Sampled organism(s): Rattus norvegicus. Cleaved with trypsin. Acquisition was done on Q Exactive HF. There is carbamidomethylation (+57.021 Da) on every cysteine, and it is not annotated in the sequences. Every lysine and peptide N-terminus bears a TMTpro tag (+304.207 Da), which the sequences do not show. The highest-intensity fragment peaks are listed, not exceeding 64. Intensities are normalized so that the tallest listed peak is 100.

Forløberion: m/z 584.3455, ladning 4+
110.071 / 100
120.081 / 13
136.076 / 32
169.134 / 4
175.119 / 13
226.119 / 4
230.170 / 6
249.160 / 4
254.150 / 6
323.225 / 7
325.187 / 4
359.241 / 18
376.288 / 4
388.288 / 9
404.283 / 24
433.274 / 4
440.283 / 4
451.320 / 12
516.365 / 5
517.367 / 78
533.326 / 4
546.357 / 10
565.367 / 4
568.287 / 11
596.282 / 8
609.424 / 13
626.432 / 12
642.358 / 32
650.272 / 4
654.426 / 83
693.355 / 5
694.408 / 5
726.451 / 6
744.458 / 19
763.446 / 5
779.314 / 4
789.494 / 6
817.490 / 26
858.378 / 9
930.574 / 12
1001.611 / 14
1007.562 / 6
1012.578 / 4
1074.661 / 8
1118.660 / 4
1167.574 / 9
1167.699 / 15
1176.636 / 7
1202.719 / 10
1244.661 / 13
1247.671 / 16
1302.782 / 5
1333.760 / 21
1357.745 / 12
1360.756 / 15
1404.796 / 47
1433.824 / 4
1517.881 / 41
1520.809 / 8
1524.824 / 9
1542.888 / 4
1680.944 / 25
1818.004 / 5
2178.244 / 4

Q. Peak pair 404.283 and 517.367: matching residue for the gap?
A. The residue matching the gap of 113.084 is leucine or isoleucine (L/I), residue mass 113.084.

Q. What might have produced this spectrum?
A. VLHYLAMQKPADLAR - very high, 99%

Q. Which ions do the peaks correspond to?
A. 110.07 is immonium H; 136.08 is immonium Y; 175.12 is y1; 359.24 is y3; 376.29 is a1; 404.28 is b1; 517.37 is b2; 626.43 is a3; 642.36 is y6; 654.43 is b3; 763.45 is internal AMQK; 789.49 is a4; 817.49 is b4; 930.57 is b5; 1001.61 is b6; 1074.66 is y7; 1202.72 is y8; 1333.76 is y9; 1404.80 is y10; 1517.88 is y11; 1680.94 is y12; 1818.00 is y13

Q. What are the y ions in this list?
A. y1, y3, y6, y7, y8, y9, y10, y11, y12 and y13.

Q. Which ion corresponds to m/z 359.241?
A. m/z 359.241 represents y3, namely the last 3 residues (LAR), charge 1+.

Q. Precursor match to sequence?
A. The calculated value is m/z 584.3457, and the resulting error is -0.4 ppm.